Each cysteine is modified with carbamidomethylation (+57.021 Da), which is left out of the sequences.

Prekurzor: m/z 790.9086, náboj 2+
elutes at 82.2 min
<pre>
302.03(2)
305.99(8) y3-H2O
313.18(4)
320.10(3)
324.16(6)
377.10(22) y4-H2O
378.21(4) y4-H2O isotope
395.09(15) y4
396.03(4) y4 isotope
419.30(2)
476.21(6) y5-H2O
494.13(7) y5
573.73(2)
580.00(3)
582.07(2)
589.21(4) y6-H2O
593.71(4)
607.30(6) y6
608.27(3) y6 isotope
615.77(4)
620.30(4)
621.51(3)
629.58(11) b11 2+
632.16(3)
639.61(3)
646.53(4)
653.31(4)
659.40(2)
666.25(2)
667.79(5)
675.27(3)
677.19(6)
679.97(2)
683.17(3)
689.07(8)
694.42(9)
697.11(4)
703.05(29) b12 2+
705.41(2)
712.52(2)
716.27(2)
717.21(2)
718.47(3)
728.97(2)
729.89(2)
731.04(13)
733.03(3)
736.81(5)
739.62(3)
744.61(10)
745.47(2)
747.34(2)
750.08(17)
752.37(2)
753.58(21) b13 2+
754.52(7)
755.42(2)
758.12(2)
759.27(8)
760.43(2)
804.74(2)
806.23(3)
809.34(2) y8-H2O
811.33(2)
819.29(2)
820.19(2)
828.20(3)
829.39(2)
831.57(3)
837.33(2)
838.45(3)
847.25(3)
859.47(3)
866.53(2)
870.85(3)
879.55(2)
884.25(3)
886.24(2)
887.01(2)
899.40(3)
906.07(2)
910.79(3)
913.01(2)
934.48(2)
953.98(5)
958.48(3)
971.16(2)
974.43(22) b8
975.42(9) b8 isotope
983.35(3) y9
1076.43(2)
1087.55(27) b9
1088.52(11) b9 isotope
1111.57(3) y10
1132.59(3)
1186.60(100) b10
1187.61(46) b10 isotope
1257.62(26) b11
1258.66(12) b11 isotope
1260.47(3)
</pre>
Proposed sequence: DILQQRGYLVAM[+15.9949]TG
Estimated confidence: 99%
Other candidates: nothing close
Modified residues: oxidation on M12
Intensity explained: 60%
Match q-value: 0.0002
Precursor neutral mass: 1579.803 Da
Stretches of unproven order: D1-Q4, R6-Y8

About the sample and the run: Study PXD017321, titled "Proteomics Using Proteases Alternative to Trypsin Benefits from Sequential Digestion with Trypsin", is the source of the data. Organism: Schizosaccharomyces pombe OY26. The instrument was LTQ Orbitrap Elite, and the fragmentation method was CID. Fragment tolerance: 0.5 m/z.